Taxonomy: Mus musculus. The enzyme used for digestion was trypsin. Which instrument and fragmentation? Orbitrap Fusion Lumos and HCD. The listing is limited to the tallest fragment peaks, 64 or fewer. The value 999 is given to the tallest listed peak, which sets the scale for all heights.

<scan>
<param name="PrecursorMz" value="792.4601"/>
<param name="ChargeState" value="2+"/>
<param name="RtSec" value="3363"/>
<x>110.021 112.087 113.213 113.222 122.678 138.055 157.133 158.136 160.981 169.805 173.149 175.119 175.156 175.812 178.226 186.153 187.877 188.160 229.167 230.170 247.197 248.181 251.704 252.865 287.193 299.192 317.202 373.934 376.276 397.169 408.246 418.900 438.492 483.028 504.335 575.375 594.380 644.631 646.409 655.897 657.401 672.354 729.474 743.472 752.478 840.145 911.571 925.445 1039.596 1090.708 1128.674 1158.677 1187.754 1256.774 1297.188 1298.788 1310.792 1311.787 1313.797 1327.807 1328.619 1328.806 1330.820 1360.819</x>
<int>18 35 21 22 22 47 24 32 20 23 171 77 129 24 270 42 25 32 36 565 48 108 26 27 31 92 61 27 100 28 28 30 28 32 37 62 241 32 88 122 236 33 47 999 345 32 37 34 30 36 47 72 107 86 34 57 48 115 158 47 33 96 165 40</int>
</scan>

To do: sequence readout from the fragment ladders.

From precursor m/z 792.4601 and charge 2+, the neutral mass comes to 1582.906 Da.

y ions read from the C-terminal end; the starting point is water plus a proton (19.018):
y1 376.276: +357.258 = K(+229.16)
y2 504.335: +128.059 = Q
y3 575.375: +71.040 = A
y4 646.409: +71.034 = A
y6 1090.708: +444.299 = a gap that fits K(+229.16) + S (order open)
y7 1187.754: +97.046 = P
Remaining mass between the last y ion and MH+: 396.16 = S(+79.97) with the terminal +229.16

These steps get as far as (+229.16)-S(+79.97)P[gap 444.299]AAQK(+229.16), leaving the gaps open.

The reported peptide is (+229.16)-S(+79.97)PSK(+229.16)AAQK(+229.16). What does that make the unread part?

444.299 = SK(+229.16) (calculated 444.290)
The whole peptide comes to 1582.905 Da, against 1582.906 measured.

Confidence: 99%
Peak labels: {"376.276": "y1", "504.335": "y2", "575.375": "y3", "646.409": "y4", "1090.708": "y6", "1187.754": "y7", "594.380": "y7++", "397.169": "b1", "911.571": "b5-H3PO4", "743.472": "parent-H3PO4++", "230.170": "intact tag"}